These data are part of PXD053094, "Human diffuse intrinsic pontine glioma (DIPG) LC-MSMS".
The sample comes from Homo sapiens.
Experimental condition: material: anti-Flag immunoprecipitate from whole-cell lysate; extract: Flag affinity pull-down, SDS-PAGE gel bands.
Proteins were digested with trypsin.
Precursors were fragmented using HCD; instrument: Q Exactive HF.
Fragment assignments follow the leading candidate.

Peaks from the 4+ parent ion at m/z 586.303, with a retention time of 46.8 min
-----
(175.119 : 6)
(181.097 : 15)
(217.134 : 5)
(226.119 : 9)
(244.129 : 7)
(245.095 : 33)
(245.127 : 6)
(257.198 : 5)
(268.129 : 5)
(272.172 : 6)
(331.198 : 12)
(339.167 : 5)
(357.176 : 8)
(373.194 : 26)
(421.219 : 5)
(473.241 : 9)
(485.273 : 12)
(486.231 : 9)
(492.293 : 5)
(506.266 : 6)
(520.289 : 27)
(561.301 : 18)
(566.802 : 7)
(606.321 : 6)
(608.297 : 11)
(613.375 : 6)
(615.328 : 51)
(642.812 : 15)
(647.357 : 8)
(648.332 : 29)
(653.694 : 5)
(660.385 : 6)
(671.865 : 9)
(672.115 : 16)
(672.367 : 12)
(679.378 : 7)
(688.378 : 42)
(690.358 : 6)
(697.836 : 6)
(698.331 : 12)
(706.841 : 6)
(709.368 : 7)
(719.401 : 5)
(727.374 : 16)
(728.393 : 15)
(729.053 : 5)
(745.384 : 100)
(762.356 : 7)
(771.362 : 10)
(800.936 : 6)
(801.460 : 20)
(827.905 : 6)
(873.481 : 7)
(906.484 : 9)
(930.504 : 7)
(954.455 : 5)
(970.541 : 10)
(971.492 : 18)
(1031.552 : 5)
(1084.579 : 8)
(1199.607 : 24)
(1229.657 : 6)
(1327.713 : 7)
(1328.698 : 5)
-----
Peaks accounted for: 331.198 [y3], 506.266 [y10++], 642.812 [y13++], 706.841 [y14++], 771.362 [y15++], 827.905 [y16++], 608.297 [y18+++], 421.219 [b3], 520.289 [b4], 688.378 [b6], 801.460 [b7], 930.504 [b8], 697.836 [y14-H2O++], 698.331 [y14-NH3++], 762.356 [y15-H2O++], 1199.607 [b11-NH3], 492.293 [a4], 660.385 [a6], 226.119 [internal-GAP]
Ranking:
* RTYVPALEQSADGHKETGAPSK	90%
Molecular formula: C100H160N30O35; Calculated mass: 2341.1662 Da; Intensity explained: 29%; Cleavages seen: 8 of 21; Source protein: RNA-binding protein 10 (RBM10, P98175); Protein positions: 613-634; Order taken from the database: R1-Y3, P5-A6, S10-D12, G13-A19, P20-K22